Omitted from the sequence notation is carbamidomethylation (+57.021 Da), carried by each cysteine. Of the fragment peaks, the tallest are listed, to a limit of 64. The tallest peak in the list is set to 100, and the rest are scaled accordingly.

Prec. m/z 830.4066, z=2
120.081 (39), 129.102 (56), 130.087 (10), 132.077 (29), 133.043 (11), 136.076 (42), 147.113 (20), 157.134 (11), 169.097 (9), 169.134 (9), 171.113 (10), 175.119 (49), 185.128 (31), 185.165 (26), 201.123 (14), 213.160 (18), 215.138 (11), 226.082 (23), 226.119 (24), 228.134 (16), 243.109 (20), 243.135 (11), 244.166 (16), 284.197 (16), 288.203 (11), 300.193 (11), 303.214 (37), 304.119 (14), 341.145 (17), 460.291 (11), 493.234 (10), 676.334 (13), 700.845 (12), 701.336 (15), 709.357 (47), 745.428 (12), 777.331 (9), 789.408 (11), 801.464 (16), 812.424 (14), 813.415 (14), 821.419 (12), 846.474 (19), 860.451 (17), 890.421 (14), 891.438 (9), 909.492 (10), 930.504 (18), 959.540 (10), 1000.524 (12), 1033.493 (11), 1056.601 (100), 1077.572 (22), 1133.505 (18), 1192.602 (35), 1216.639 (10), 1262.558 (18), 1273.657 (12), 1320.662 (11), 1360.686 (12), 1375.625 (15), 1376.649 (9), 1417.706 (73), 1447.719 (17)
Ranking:
  NQPQDFENNLTALR, probability 99%
Chemical formula: C70H110N22O25; Calculated mass: 1658.8012 Da; Matched intensity: 32%; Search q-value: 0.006
Marked peaks:
ion	m/z
y12	1417.706
y1	175.119
y12++	709.357
F immonium	120.081
y10	1192.602
b2-NH3	226.082
y9	1077.572
b2	243.109
y8	930.504
internal PQD	341.145
y7	801.464
y12-NH3++	700.845
y11	1320.662
y4	460.291
y2	288.203

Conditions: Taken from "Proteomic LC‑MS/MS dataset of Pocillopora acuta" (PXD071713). Organism(s): Pocillopora acuta. The sample: material: whole larvae (pool of 10); time: stage 4 settler. Proteolysis was carried out with trypsin. The instrument in this experiment was Q Exactive HF; ions were fragmented by HCD.